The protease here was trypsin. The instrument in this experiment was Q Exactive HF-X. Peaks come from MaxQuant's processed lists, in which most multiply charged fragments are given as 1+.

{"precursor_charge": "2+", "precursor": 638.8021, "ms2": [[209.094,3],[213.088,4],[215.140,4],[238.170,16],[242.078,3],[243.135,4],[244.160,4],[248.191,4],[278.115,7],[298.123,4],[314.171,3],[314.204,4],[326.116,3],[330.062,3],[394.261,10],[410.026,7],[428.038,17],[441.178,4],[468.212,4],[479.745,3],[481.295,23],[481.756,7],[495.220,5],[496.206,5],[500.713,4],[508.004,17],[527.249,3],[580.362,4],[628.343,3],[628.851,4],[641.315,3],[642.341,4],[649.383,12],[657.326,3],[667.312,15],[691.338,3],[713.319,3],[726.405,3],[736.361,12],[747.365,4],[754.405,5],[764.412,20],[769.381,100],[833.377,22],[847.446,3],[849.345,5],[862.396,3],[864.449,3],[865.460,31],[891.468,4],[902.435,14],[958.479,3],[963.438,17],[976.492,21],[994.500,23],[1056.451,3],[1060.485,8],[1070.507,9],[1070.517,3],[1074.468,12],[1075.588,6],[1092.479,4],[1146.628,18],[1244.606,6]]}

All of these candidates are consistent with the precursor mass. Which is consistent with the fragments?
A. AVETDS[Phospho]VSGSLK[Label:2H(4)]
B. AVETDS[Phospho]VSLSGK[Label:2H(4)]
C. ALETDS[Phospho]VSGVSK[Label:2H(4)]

ALETDS[Phospho]VSGVSK[Label:2H(4)], listed as C. b and y ions matched: 0 for A, 0 for B and 9 for C.

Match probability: 0.99
What each peak is: y2 at 238.17; b3 at 314.17; y4 at 394.26; y5 at 481.30; y6 at 580.36; y7-H3PO4 at 649.38; y7 at 747.37; y8-H3PO4 at 764.41; y8 at 862.40; y9-H3PO4 at 865.46; y9 at 963.44; y10-H3PO4 at 994.50; y10-H2O at 1074.47; y10 at 1092.48